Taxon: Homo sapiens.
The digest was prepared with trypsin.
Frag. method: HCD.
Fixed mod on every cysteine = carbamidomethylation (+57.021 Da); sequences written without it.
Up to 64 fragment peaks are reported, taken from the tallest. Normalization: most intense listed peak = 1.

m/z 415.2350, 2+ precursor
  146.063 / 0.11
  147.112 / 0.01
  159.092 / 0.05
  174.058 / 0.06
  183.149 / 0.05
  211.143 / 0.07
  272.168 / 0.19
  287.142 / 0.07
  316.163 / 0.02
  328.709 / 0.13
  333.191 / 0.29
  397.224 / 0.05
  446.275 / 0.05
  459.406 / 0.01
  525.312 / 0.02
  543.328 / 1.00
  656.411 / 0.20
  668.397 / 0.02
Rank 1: [+42.0106]-MIPIWK
ID confidence: 99%
Other possibilities: nothing close
Mods: acetylation on the N-terminus
Monoisotopic mass: 828.4568 Da
Error: -1.6 ppm
Matched intensity: 98%
Cleavages seen: 5 of 5
Source protein: Protein N-terminal glutamine amidohydrolase (NTAQ1, Q96HA8)
Residues: 61-66
Organism: Homo sapiens
Neutral mass: 828.455 Da
Order not fixed by the main ion series: none
Assigned peaks: a1 at 146.063, y1 at 147.112, W immonium at 159.092, b1 at 174.058, int(IP-CO) at 183.149, int(IP) at 211.143, y4++ at 272.168, b2 at 287.142, y2-NH3 at 316.163, y5++ at 328.709, y2 at 333.191, int(PIW) at 397.224, y3 at 446.275, y4 at 543.328, y5 at 656.411